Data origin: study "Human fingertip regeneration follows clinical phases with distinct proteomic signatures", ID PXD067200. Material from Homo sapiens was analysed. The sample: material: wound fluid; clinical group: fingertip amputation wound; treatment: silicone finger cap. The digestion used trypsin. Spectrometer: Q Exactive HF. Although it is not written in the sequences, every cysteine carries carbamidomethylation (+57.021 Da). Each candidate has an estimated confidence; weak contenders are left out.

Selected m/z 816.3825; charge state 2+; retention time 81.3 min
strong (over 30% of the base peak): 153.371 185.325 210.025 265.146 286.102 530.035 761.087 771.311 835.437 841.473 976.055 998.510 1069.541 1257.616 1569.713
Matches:
  DTSASTAYMELSSLR, 90%
Mods: none
Molecular formula: C67H110N18O27S
Explained intensity: 44%
Cleavages seen: 4 of 14
From protein: Immunoglobulin heavy variable 1-3 (IGHV1-3, A0A0C4DH29)
Neutral mass: 1630.750 Da
Stretches of unproven order: D1-A4, S5-T6, M9-R15
Annotated peaks:
mz,ion
1257.616,y11
998.510,y8
1069.541,y9
286.102,b3-H2O
835.437,y7